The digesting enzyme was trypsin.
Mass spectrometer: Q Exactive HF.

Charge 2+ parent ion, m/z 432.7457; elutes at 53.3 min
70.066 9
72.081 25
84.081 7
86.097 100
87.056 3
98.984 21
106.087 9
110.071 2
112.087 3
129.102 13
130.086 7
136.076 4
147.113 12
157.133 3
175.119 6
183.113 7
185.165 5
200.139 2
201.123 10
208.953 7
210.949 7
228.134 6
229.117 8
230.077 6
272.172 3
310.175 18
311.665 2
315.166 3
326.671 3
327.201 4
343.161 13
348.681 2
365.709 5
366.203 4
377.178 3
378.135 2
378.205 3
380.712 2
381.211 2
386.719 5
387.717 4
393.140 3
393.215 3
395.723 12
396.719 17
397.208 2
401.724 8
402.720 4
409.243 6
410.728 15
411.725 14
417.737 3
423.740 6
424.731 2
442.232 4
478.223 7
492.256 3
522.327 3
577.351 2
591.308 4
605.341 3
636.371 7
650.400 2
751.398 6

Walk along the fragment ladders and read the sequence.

Converting the precursor at m/z 432.7457 (2+) to neutral mass gives 863.477 Da.

y ladder as read from the C-terminus, with water plus a proton (19.018) as the base:
y1 147.113: +128.095 = K
y2 310.175: +163.062 = Y
y3 409.243: +99.068 = V
y4 522.327: +113.084 = L/I
y5 636.371: +114.044 = N
y6 751.398: +115.027 = D
Step from the last y ion to MH+: 113.09 = L/I

The b series is read from the N-terminus and starts from a proton (1.007):
b2 229.117: +228.110 = a mass that would fit D + L/I, or E + V, or M + P
b3 343.161: +114.044 = N

Peptide match LDNLVYK; calc. mass 863.475 Da. Caveat: nothing in these steps tells L from I.

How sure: secure
Interpreted peaks: {"y1+": 147.113, "y2+": 310.175, "y3+": 409.243, "y4+": 522.327, "y5+": 636.371, "y6+": 751.398, "b2+": 229.117, "b3+": 343.161, "y1-H2O+": 129.102, "y1-NH3+": 130.086, "a2+": 201.123, "a3+": 315.166, "prec-H2O++": 423.740, "internal NL-CO": 200.139, "internal NL": 228.134, "internal DN": 230.077, "internal NLV": 327.201, "internal DNLV": 442.232, "immonium V": 72.081, "immonium K-NH3": 84.081, "immonium L/I": 86.097, "immonium N": 87.056, "immonium Y": 136.076}